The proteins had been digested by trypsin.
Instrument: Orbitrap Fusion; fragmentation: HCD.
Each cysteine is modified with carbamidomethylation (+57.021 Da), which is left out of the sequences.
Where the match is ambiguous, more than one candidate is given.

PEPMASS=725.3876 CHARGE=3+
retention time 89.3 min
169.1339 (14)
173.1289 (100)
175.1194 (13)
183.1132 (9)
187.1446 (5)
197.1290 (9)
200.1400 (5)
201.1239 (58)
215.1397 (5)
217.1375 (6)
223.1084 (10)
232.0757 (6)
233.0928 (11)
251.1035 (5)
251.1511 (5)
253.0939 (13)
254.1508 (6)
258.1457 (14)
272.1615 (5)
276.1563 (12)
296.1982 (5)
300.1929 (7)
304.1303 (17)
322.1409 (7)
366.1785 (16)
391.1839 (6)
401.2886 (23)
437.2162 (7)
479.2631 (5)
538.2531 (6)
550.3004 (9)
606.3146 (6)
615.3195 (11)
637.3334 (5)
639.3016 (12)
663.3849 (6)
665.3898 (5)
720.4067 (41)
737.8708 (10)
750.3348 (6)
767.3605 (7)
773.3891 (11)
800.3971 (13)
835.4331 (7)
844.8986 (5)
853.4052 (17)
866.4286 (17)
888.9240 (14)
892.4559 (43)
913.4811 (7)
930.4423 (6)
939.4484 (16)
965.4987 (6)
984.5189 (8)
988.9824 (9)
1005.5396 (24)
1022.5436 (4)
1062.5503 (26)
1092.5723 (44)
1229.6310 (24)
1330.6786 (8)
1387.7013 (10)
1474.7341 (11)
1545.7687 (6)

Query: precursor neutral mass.
That works out to 2173.141 Da: (m/z − 1.00728) × 3.

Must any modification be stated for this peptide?
No modification to report.

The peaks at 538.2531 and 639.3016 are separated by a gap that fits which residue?
A residue mass of 101.0477, that of threonine (T), matches the observed gap of 101.0485.

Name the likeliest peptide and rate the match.
  YSALLHDIAKPVVQTFDEK 0.99

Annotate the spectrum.
223.1084 a2, 233.0928 b2-H2O, 251.1035 b2, 254.1508 internal SAL-H2O, 258.1457 y2-H2O, 272.1615 internal SAL, 276.1563 y2, 296.1982 internal PVV, 304.1303 b3-H2O, 322.1409 b3, 366.1785 internal LHD, 391.1839 y3, 437.2162 internal HDIA, 479.2631 internal LLHD, 538.2531 y4, 639.3016 y5, 750.3348 y6-NH3, 767.3605 y6, 800.3971 b7, 866.4286 y7, 913.4811 b8, 965.4987 y8, 984.5189 b9, 1062.5503 y9
Another precursor seems to contribute: SIVTACASGTHSIGDGFDLIR, 3+, precursor 726.36. Ions: 175.1194 y1, 201.1239 b2, 300.1929 b3, 401.2886 y3, 663.3849 y5, 720.4067 y6, 835.4331 y7, 892.4559 y8, 1005.5396 y9, 1092.5723 y10, 1229.6310 y11, 1330.6786 y12, 1387.7013 y13, 1474.7341 y14, 1545.7687 y15